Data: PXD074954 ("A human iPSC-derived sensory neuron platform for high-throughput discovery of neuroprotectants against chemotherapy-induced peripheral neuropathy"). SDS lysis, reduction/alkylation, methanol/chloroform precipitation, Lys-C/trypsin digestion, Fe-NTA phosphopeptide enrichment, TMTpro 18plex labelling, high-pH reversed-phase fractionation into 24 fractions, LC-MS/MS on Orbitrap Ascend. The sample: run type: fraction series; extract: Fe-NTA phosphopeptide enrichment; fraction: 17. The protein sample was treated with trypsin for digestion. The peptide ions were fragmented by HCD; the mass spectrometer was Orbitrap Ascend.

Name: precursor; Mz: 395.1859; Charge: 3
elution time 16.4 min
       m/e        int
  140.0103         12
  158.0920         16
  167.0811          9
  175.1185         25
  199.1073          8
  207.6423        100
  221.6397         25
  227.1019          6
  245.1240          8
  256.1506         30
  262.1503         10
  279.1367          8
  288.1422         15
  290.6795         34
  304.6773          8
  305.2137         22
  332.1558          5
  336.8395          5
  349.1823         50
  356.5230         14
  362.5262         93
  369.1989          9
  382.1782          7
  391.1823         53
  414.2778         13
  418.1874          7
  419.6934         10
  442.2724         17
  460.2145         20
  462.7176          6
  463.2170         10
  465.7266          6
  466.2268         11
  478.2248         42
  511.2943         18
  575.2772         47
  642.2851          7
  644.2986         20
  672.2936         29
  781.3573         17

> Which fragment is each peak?
y1 +R: 175.1185
y2 +S: 262.1503
y3 +S: 349.1823
y4 +E: 478.2248
y5 +P: 575.2772
y5^2+: 288.1422
b1 +[TMTpro]-H: 442.2724
b1^2+: 221.6397
b4^2+ +S[Phospho]PE: 418.1874
y1-NH3: 158.0920
y2-NH3: 245.1240
y3-NH3: 332.1558
y4-H2O: 460.2145
y5-H2O^2+: 279.1367
y6-H3PO4: 644.2986
b2-H3PO4: 511.2943
b2-H3PO4^2+: 256.1506
b3-H3PO4^2+: 304.6773
b4-H3PO4^2+: 369.1989
a1: 414.2778
p-H3PO4^3+: 362.5262
int PE-CO: 199.1073
int PE: 227.1019
intact tag: 305.2137

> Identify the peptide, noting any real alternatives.
[TMTpro]-HS[Phospho]PESSR (near certain, 99%)

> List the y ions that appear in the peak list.
y1, y2, y3, y4 and y5.

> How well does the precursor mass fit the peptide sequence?
Theory gives m/z 395.1858; the error is then +0.3 ppm.